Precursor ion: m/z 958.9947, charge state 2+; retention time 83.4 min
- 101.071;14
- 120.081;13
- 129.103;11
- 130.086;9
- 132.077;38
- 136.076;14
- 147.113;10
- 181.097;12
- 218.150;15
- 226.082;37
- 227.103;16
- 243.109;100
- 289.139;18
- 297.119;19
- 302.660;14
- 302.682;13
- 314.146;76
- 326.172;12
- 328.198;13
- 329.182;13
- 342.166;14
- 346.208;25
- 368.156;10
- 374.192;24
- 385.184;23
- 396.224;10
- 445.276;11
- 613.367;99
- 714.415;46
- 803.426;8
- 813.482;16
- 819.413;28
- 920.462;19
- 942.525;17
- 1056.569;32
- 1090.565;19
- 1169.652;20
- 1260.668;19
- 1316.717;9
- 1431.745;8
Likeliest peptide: NQAATDFLNEVTPAVQAK
How sure: confident
Could also be: nothing close
Modified residues: none
Formula: C83H133N23O29
Calculated monoisotopic mass: 1915.9640 Da
Precursor mass error: +5.7 ppm
Matched intensity: 71%
Backbone bonds with an ion: 15 of 17
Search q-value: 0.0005
Residues whose order the peaks leave open: N1-Q2, P13-A14
Fragment assignments: 147.113: y1 | 218.150: y2 | 346.208: y3 | 445.276: y4 | 613.367: y6 | 714.415: y7 | 813.482: y8 | 942.525: y9 | 1056.569: y10 | 1169.652: y11 | 1316.717: y12 | 1431.745: y13 | 243.109: b2 | 314.146: b3 | 385.184: b4 | 129.103: y1-H2O | 130.086: y1-NH3 | 328.198: y3-H2O | 329.182: y3-NH3 | 226.082: b2-NH3 | 297.119: b3-NH3 | 368.156: b4-NH3 | 396.224: internal PAVQ | 101.071: imm. Q | 120.081: imm. F

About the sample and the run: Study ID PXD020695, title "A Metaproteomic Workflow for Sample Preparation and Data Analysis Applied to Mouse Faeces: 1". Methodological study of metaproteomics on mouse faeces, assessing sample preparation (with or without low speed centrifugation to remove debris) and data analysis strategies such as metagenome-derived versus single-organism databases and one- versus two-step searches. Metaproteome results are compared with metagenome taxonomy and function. The sample: organism: mouse gut metagenome; material: faeces. Digestion protease: trypsin. Spectra from Q Exactive HF, fragmentation method HCD.